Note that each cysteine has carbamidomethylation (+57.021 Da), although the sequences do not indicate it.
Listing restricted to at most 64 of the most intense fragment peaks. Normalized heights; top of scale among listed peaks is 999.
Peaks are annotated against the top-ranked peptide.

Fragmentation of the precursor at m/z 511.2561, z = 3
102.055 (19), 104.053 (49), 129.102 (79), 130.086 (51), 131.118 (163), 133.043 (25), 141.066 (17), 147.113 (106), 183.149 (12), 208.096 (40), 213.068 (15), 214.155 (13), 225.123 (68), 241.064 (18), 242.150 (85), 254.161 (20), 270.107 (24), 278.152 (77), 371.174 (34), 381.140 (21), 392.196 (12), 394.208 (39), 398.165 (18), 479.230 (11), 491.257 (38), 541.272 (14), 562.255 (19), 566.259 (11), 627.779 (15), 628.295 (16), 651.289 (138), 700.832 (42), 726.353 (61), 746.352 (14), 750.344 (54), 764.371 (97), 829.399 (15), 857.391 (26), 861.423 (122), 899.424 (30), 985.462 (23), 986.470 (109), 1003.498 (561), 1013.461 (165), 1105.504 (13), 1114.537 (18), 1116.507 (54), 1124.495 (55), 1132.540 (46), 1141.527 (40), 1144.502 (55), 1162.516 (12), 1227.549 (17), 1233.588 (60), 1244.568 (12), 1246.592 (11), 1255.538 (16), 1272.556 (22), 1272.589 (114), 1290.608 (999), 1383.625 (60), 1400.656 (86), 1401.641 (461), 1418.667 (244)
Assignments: y1 (147.113); y2 (278.152); y3 (392.196); y4 (479.230); y5 (566.259); y7 (750.344); y9 (1003.498); y10 (1132.540); y11 (1233.588); y12 (1290.608); y13 (1418.667); b2 (242.150); y1-H2O (129.102); y1-NH3 (130.086); y9-NH3 (986.470); y10-H2O (1114.537); y12-H2O (1272.589); y13-H2O (1400.656); y13-NH3 (1401.641); y13-H2O 2+ (700.832); b2-NH3 (225.123); a2 (214.155); int PR (254.161); imm E (102.055); imm M (104.053)
ID: LQGTEPRPSSSNMK
Confidence in the match: 99%
Molecular formula: C62H106N20O23S
Monoisotopic mass: 1530.7460 Da
Backbone bonds with an ion: 11 of 13
Order not shown by the fragments: P6-R7, P8-S9

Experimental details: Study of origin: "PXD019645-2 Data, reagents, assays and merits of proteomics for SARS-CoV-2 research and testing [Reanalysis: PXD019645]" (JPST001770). Digestion enzyme: trypsin. The mass spectrometer used for acquisition was Orbitrap Fusion Lumos.